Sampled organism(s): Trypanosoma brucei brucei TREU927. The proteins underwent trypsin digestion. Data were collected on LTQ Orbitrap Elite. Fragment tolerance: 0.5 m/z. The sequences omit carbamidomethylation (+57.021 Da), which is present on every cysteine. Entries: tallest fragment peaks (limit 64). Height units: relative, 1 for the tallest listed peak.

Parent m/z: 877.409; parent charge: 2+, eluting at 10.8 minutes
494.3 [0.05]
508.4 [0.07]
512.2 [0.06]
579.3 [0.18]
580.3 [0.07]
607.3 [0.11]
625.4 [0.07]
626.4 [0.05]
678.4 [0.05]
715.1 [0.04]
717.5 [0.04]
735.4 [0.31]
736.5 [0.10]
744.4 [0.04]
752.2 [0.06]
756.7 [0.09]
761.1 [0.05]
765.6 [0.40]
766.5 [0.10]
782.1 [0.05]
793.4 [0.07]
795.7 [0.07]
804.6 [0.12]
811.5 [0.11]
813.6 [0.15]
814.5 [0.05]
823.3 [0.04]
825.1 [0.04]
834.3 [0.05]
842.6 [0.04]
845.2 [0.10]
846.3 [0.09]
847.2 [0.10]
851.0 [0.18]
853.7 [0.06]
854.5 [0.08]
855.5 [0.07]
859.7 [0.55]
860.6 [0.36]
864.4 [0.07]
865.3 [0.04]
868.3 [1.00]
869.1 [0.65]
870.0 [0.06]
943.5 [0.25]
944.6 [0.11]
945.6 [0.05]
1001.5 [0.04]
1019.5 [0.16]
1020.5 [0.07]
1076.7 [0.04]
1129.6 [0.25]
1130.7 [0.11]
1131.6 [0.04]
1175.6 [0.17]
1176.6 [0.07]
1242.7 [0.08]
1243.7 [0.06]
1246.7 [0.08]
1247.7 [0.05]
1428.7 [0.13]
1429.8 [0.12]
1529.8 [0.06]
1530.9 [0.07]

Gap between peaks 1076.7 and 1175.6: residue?
The residue matching the gap of 98.9 is valine (V), residue mass 99.1.

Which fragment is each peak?
- b5-H2O, 494.3
- y4, 508.4
- b5, 512.2
- y5, 579.3
- y5 M+1, 580.3
- b6-H2O, 607.3
- b6, 625.4
- y6, 678.4
- y13++, 715.1
- y7-H2O, 717.5
- y7, 735.4
- y7 M+1, 736.5
- y14++, 765.6
- b7-H2O, 793.4
- b15++, 804.6
- b7, 811.5
- y8-H2O or a8, 854.5
- b8-H2O, 864.4
- b8-H2O M+1, 865.3
- precursor-H2O++, 868.3
- y9, 943.5
- y9 M+1, 944.6
- b9-H2O, 1001.5
- b9, 1019.5
- b9 M+1, 1020.5
- b10, 1076.7
- y10, 1129.6
- y10 M+1, 1130.7
- b11, 1175.6
- b11 M+1, 1176.6
- y11, 1242.7
- y11 M+1, 1243.7
- b12, 1246.7
- b12 M+1, 1247.7
- y13, 1428.7
- y13 M+1, 1429.8
- y14, 1529.8
- y14 M+1, 1530.9

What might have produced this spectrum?
SHTGELWAHGVACNSK
Estimated probability: 0.99

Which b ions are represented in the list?
b5, b6, b7, b9, b10, b11, b12 and b15.